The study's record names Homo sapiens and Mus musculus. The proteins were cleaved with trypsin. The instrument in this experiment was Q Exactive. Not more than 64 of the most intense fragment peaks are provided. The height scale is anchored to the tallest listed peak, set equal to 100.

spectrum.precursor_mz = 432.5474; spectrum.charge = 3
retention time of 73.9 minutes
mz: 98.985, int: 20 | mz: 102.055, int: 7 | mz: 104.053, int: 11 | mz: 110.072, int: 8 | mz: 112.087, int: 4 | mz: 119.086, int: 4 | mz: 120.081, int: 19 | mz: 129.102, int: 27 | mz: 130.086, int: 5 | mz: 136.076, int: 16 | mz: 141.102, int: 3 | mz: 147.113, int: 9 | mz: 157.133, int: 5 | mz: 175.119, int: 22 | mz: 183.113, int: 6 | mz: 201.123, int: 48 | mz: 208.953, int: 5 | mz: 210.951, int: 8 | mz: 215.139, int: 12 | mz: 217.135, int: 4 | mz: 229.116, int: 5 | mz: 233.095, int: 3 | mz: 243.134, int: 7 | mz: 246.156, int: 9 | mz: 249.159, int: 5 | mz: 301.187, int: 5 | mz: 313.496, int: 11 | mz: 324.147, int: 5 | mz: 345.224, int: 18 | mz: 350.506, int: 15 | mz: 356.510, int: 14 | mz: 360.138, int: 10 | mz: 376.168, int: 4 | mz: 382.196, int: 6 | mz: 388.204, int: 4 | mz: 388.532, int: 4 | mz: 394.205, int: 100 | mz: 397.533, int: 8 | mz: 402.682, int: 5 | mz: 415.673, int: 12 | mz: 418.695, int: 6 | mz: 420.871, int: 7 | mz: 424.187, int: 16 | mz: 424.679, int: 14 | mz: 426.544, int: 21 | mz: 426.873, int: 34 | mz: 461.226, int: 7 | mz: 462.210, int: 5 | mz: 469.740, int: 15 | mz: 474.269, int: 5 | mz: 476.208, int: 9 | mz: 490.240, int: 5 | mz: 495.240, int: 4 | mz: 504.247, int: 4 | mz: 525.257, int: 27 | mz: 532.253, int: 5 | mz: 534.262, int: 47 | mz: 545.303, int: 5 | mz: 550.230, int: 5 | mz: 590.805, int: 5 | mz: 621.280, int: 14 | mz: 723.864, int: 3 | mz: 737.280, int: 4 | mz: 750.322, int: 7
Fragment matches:
- 102.055: imm E
- 112.087: imm R-NH3
- 175.119: y1+
- 201.123: a2+
- 229.116: b2+
- 246.156: y2+
- 345.224: y3+
- 356.510: y9+++
- 376.168: b6++
- 394.205: y10+++
- 402.682: b7-H2O++
- 426.544: p-H2O+++
- 426.873: p-NH3+++
- 474.269: y4+
- 476.208: b8++
- 525.257: y9-H2O++
- 534.262: y9++
- 545.303: y5+
- 590.805: y10++
Peptide: DLENLKAEVAR + a calcium ion in place of two protons (+37.947 Da) (site open) (good)